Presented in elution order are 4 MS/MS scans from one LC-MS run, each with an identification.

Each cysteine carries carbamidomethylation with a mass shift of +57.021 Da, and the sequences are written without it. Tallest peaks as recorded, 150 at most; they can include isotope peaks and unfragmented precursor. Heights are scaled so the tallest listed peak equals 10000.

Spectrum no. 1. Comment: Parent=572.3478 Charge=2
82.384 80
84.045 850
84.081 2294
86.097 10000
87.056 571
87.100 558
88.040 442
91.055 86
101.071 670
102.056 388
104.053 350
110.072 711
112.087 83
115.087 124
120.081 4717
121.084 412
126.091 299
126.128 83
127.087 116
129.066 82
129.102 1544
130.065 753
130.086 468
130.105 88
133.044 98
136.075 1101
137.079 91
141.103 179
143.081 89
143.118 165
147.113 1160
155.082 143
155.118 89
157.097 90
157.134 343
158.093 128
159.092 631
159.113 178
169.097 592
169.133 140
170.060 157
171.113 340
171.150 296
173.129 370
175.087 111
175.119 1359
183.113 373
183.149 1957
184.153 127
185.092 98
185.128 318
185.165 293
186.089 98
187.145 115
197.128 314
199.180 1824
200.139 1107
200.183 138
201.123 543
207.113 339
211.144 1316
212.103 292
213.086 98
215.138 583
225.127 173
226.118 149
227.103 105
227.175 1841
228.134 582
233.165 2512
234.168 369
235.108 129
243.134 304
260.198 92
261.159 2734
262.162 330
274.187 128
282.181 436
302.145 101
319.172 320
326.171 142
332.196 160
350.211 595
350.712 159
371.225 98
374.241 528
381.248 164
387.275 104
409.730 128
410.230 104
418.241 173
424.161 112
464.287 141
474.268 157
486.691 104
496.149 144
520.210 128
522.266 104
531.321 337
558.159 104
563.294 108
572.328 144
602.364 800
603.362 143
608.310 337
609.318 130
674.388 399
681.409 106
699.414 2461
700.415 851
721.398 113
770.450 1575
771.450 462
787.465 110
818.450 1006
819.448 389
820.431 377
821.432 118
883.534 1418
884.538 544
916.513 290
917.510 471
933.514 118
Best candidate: FLIAPALVSGR (99%)
Peak annotations:
86.097  immonium L/I
87.100  immonium L/I iso1
112.087  immonium R-NH3
120.081  immonium F
121.084  immonium F iso1
141.103  internal AP-CO
157.134  internal IA-CO
158.093  y1-NH3
169.097  internal AP
175.119  y1
185.128  internal IA
199.180  internal LI-CO
200.183  internal LI-CO iso1
227.175  internal LI
233.165  a2
234.168  a2 iso1
261.159  b2
262.162  b2 iso1
282.181  internal IAP
302.145  y3-NH3
319.172  y3
350.211  y7^2+
350.712  y7^2+ iso1
371.225  internal ALVS
374.241  b3
381.248  internal PALV
418.241  y4
531.321  y5
602.364  y6
603.362  y6 iso1
681.409  y7-H2O
699.414  y7
700.415  y7 iso1
770.450  y8
771.450  y8 iso1
883.534  y9
884.538  y9 iso1

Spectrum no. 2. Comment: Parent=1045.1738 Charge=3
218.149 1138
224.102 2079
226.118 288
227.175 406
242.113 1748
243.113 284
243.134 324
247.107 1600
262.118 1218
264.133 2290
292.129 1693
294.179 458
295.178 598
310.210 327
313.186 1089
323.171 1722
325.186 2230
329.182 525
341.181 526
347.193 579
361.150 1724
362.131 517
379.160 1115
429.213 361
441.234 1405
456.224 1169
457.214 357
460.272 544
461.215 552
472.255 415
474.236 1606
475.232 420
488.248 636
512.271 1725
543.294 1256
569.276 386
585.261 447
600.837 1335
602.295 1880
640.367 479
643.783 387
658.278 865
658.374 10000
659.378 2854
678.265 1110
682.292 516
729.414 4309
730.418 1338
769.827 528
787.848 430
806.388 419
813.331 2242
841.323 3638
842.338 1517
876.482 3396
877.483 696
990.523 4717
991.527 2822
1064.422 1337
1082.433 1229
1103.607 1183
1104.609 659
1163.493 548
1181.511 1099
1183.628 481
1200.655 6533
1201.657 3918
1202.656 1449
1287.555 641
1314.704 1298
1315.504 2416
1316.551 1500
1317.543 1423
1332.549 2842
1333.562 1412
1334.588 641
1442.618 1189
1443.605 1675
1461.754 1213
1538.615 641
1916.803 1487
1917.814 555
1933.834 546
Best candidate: QYSLPPHECGYPGSVFNPLNFAPTLEAK (99%)
Peak annotations:
218.149  y2
224.102  internal PGS-H2O
242.113  internal PGS
243.134  internal LE
262.118  internal FN
264.133  a2
292.129  b2
325.186  internal NPL
329.182  y3-H2O
341.181  internal PGSV
347.193  y3
361.150  b3-H2O
362.131  b3-NH3
379.160  b3
441.234  internal PTLE
460.272  y4
461.215  internal PPHE
472.255  internal FNPL
474.236  b4-H2O
488.248  internal PGSVF
512.271  internal PTLEA
543.294  y10-H2O^2+
585.261  b10^2+
600.837  y11^2+
602.295  internal PGSVFN
640.367  y6-H2O
658.278  b11-NH3^2+
658.374  y6
659.378  y6 iso1
678.265  internal PPHECG
729.414  y7
730.418  y7 iso1
806.388  b7-NH3
876.482  y8
877.483  y8 iso1
990.523  y9
991.527  y9 iso1
1103.607  y10
1104.609  y10 iso1
1183.628  y11-NH3
1200.655  y11
1201.657  y11 iso1
1202.656  y11 iso2
1314.704  y12
1332.549  b11
1333.562  b11 iso1
1461.754  y13
1916.803  b17-NH3
1917.814  b17-NH3 iso1
1933.834  b17

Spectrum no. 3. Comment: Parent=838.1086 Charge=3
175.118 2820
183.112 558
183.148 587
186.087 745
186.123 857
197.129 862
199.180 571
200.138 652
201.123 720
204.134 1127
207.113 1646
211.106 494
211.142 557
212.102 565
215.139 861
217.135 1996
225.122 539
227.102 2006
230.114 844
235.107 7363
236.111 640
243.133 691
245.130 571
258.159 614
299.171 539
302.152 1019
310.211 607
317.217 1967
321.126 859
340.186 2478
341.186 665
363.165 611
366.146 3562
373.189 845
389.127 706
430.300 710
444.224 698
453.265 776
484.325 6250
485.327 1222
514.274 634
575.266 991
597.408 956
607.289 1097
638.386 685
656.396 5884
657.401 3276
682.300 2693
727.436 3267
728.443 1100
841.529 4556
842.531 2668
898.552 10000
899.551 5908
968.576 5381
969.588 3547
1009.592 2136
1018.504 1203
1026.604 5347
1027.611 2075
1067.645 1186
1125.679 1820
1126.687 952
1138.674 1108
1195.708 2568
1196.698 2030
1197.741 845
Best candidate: AGDSSLEELANATQVQGPFLPIVR (90%)
Peak annotations:
175.118  y1
299.171  internal LAN
302.152  internal GPF
310.211  internal PIV
484.325  y4
485.327  y4 iso1
597.408  y5
841.529  y7
842.531  y7 iso1
898.552  y8
899.551  y8 iso1
1009.592  y9-NH3
1026.604  y9
1027.611  y9 iso1
1125.679  y10
1126.687  y10 iso1
Probably mixed in: YAMLGAVGAIAPEILGK (2+, m/z 837.47): y2 204.134, b2 235.107, y3 317.217, b3 366.146, y4 430.300, b6 607.289, y6 656.396, y7 727.436, y10 968.576, y11 1067.645, y13 1195.708

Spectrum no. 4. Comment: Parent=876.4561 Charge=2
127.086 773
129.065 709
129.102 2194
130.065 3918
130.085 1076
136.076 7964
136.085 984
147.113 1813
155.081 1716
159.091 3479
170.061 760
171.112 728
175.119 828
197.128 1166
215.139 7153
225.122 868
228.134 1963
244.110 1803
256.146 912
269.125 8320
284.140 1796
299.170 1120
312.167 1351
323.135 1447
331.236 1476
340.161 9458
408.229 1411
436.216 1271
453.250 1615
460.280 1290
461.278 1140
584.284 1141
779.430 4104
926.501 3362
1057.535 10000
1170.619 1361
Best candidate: EIPGNAIMFGVYEALK (90%)
Peak annotations:
127.086  internal PG-CO
129.102  y1-H2O
130.085  y1-NH3
136.076  immonium Y
147.113  y1
155.081  internal PG
215.139  a2
225.122  b2-H2O
269.125  internal PGN
299.170  internal NAI
331.236  y3
340.161  internal PGNA
460.280  y4
584.284  internal PGNAIM
779.430  y7
926.501  y8
1057.535  y9
1170.619  y10

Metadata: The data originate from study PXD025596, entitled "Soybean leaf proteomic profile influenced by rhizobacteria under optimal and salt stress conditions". Biological source: Glycine max. Soybean seeds were inoculated with the rhizobacteria Rhizobium sp. SL42, Hydrogenophaga sp. SL48, or both, with or without Bradyrhizobium japonicum, and grown under optimal or 150 mM NaCl conditions. Leaf proteomes were compared between inoculated and control plants to study growth promotion and salt stress responses. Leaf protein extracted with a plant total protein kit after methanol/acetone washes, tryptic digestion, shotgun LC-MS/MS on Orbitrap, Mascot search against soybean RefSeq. Experimental condition: material: leaf; setting: growth chamber, vermiculite; time: 28 days after planting. Digestion protease: trypsin. Instrument | Q Exactive HF.